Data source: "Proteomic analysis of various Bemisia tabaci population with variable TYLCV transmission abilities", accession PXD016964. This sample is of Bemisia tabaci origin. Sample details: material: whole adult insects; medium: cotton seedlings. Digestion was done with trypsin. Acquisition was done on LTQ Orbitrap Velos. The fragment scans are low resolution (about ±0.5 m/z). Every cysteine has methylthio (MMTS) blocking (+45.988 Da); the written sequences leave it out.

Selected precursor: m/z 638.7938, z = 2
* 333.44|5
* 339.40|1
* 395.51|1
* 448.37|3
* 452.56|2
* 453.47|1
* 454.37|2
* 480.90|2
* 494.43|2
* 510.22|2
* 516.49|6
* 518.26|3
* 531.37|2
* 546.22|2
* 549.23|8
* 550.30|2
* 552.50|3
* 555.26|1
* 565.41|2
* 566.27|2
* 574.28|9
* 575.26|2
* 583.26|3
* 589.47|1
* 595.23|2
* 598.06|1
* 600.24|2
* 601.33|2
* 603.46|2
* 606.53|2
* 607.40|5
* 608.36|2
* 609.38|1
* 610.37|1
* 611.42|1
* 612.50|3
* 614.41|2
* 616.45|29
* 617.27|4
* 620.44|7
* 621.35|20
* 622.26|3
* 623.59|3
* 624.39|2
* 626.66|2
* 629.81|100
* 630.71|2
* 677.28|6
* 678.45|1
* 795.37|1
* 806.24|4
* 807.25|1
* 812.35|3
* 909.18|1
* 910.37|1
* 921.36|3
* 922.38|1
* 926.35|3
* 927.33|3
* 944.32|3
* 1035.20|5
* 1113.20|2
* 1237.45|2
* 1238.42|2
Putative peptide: QLNDEQTDWK
Assignment confidence: near certain
Modified residues: none | Molecular formula: C54H81N15O21 | Monoisotopic mass: 1275.5731 Da | Stretches of unproven order: Q1-L2, W9-K10
What each peak is: y3 = 448.37, y8^2+ = 518.26, y4 = 549.23, y4 isotope = 550.30, b5-NH3 = 583.26, precursor-H2O^2+ = 629.81, y5 = 677.28, y5 isotope = 678.45, y6 = 806.24, y6 isotope = 807.25, b7-NH3 = 812.35, y7 = 921.36, y7 isotope = 922.38, b8-H2O = 926.35, b8 = 944.32